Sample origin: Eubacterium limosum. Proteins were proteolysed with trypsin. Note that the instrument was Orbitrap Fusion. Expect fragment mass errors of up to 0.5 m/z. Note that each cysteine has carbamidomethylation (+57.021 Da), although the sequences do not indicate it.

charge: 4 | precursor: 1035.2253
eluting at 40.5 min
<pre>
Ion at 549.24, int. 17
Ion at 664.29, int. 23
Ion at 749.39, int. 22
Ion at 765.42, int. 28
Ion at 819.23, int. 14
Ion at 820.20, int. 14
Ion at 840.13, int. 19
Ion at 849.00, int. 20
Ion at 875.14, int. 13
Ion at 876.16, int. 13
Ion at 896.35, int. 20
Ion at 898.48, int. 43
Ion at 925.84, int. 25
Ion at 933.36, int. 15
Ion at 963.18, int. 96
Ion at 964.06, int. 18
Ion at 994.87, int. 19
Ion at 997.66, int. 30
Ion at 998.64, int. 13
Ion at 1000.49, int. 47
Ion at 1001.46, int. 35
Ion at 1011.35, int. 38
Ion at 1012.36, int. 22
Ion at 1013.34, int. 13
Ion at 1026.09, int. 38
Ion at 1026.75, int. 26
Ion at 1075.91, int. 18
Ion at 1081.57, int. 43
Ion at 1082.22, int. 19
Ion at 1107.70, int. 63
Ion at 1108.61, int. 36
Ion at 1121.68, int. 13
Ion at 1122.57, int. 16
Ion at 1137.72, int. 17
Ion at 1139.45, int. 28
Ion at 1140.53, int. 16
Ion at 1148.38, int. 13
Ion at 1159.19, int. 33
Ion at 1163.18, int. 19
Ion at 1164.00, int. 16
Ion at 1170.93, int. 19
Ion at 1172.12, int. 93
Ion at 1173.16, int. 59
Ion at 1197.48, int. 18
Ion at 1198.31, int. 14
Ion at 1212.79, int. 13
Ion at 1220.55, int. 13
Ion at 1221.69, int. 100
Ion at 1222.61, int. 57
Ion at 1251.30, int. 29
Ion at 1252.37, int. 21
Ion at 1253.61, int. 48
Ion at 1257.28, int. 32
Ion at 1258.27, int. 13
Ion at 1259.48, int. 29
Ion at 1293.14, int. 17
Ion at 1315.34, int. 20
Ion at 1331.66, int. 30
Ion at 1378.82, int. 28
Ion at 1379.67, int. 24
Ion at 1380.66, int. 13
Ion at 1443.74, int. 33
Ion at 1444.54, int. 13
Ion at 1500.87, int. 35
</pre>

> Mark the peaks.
{"549.24": "y5", "664.29": "y6", "749.39": "b14^2+", "765.42": "y7", "849.00": "b16^2+", "896.35": "y8", "898.48": "b17^2+", "963.18": "b18^2+", "997.66": "y17^2+ or y26^3+", "1000.49": "b27^3+", "1011.35": "y9", "1012.36": "y9 M+1", "1026.09": "y18^2+", "1081.57": "b29^3+", "1107.70": "y19^2+", "1137.72": "b21^2+ or y30^3+", "1139.45": "y10", "1140.53": "y10 M+1", "1148.38": "b11", "1159.19": "b31^3+", "1172.12": "y20^2+", "1197.48": "b32^3+", "1221.69": "y21^2+", "1251.30": "b23^2+", "1257.28": "y22^2+", "1259.48": "b34^3+", "1293.14": "b35^3+", "1315.34": "b24^2+", "1378.82": "y24^2+", "1443.74": "b26^2+"}

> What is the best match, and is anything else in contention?
1. IKDGAQDTFGDAYDQAVEYGENLKEQLQDMTDSVTDK - 0.99

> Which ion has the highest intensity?
Peak m/z 1221.69 -> y21^2+: the last 21 residues (VEYGENLKEQLQDMTDSVTDK), charge 2+.

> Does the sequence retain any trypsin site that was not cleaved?
The number of missed sites is 2: after K2 and K24.